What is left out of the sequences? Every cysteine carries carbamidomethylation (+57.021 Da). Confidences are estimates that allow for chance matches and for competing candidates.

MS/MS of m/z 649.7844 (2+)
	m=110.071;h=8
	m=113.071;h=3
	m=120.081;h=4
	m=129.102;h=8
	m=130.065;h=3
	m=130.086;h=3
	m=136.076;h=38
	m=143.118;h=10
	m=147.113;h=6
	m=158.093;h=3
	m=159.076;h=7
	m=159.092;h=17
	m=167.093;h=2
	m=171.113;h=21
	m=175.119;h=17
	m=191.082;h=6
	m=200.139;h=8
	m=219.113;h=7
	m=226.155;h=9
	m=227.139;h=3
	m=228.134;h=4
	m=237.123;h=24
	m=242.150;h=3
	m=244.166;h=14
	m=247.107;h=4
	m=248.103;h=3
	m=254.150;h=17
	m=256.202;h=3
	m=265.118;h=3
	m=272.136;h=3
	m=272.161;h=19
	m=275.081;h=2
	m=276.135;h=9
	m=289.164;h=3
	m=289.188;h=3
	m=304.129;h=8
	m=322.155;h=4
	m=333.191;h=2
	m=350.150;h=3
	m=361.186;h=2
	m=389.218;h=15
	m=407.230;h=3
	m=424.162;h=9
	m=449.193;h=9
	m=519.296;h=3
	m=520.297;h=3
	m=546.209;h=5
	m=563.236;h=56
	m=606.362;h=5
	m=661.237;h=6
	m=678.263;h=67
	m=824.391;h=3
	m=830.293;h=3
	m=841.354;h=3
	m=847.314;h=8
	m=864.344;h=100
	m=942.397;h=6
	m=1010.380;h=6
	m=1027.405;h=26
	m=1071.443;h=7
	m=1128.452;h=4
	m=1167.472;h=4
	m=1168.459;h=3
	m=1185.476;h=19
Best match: LGTYWDNCNR 99%
Modified residues: only the fixed ones
Formula: C55H79N17O18S
Calculated mass: 1297.5510 Da
Error: +2.5 ppm
Explained intensity: 77%
Bond coverage: 9 of 9
Protein match: Tubulointerstitial nephritis antigen-like (TINAGL1, Q9GZM7)
Protein positions: 115-124
Protein's organism: Homo sapiens
Residues the ladder does not order: none
Annotated peaks:
175.12	y1
289.16	y2
449.19	y3
563.24	y4
678.26	y5
864.34	y6
1027.41	y7
1128.45	y8
1185.48	y9
171.11	b2
272.16	b3
158.09	y1-NH3
272.14	y2-NH3
546.21	y4-NH3
661.24	y5-NH3
847.31	y6-NH3
424.16	y6-NH3(2+)
1010.38	y7-NH3
1167.47	y9-H2O
1168.46	y9-NH3
254.15	b3-H2O
143.12	a2
244.17	a3
159.08	int(GT)
237.12	int(TY-CO)
247.11	int(TY-H2O)
265.12	int(TY)
275.08	int(NC)
322.16	int(YW-CO)
350.15	int(YW)
136.08	imm. Y
159.09	imm. W

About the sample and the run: Source species: Homo sapiens. Recorded for this sample: clinical group: histologically normal; time: adult; material: kidney; extract: basic reversed-phase peptide fractionation; method: basic reversed-phase fractionation, LTQ Orbitrap Velos; fraction: 10. Peptide fragmentation: HCD.